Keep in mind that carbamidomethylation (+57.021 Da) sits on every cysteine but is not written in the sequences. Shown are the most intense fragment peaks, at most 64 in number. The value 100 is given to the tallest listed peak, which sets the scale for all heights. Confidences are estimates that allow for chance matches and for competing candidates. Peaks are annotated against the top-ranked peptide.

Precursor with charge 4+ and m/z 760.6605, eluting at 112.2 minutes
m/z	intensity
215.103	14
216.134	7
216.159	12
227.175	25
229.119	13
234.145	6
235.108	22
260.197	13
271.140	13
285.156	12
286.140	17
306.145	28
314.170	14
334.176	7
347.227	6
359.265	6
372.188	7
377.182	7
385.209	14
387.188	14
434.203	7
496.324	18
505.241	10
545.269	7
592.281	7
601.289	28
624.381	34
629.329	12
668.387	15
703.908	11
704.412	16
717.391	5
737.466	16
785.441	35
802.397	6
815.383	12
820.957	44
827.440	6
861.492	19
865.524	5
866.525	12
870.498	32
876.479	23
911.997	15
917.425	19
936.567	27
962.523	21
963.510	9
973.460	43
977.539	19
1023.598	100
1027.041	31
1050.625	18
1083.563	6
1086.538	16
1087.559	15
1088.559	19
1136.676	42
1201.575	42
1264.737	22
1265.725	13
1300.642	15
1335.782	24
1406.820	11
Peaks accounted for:
y2 +IK: 260.20
y3 +V: 359.27
y4 +H: 496.32
y6 +GA: 624.38
y7 +L: 737.47
y8 +Q: 865.52
y9 +A: 936.57
y10 +S: 1023.60
y11 +I: 1136.68
y12 +Q: 1264.74
y13 +A: 1335.78
y13++: 668.39
y14 +A: 1406.82
y14++: 703.91
y15++ +Y: 785.44
y16++ +A: 820.96
y17++ +V: 870.50
y19++ +DV: 977.54
b3 +GNL: 285.16
b4 +S: 372.19
b6 +KE: 629.33
b8 +GE: 815.38
b10 +TG: 973.46
b11 +I: 1086.54
b12 +D: 1201.58
b12++: 601.29
b13 +V: 1300.64
y17-H2O++: 861.49
b12-H2O++: 592.28
int. DV: 215.10
int. SK: 216.13
int. ID: 229.12
int. AY: 235.11
int. AAQ: 271.14
int. GID: 286.14
int. AYA: 306.15
int. DVV: 314.17
int. VAY: 334.18
int. AYAA: 377.18
int. GIDV: 385.21
int. TGID: 387.19
int. YAAQ: 434.20
y14++ isotope: 704.41
Possible identities:
1. GNLSKEGETGIDVVAYAAQISAQLGAHVIK (confidence 99%)
PTMs: none
Precursor error: +3.0 ppm
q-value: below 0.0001
Neutral mass: 3038.613 Da

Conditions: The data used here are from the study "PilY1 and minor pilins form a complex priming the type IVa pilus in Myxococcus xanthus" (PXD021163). Sample species: Myxococcus xanthus DK 1622. Sample details: strain: DK1622 derivative. For digestion, trypsin was used. What were the spectra measured on? Q Exactive.